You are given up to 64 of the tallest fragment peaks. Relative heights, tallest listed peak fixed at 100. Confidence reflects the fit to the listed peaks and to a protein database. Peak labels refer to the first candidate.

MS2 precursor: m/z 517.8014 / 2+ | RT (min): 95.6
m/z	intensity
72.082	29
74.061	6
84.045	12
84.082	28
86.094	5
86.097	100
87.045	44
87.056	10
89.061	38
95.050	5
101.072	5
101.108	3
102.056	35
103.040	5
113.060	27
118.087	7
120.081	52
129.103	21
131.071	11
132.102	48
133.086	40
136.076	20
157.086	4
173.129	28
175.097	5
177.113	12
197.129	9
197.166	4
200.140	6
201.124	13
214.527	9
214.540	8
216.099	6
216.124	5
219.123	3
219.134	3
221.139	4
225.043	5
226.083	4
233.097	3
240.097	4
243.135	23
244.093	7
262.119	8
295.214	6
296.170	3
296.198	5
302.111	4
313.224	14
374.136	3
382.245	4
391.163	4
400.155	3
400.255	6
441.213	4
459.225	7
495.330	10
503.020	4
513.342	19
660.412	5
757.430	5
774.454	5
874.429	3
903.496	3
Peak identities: imm(E-H2O) = 84.045, imm(K-NH3) = 84.082, imm(L/I) = 86.097, imm(N) = 87.056, a1 = 101.108, imm(E) = 102.056, imm(F) = 120.081, y1 = 132.102, b2 = 200.140, y2-H2O = 243.135, b3-H2O = 295.214, b3-NH3 = 296.198, b3 = 313.224, b4-H2O = 382.245, int. FNE = 391.163, b4 = 400.255, b5-H2O = 495.330, b5 = 513.342, b6 = 660.412, b7-NH3 = 757.430, b7 = 774.454, b8 = 903.496
Peptide: KALSIFNEL
Estimated confidence: high, 99%
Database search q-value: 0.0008
From protein: Cell division cycle protein 23 homolog (CDC23, Q9UJX2)
Protein positions: 281-289
Observed mass: 1033.588 Da

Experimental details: The specimen is from Homo sapiens. Recorded for this sample: strain: HAP1; material: cultured cells; extract: HLA class I immunopeptides (W6/32 immunoprecipitation). No digest: the peptides were measured without adding a protease. Instrument = Q Exactive HF; fragmentation = HCD.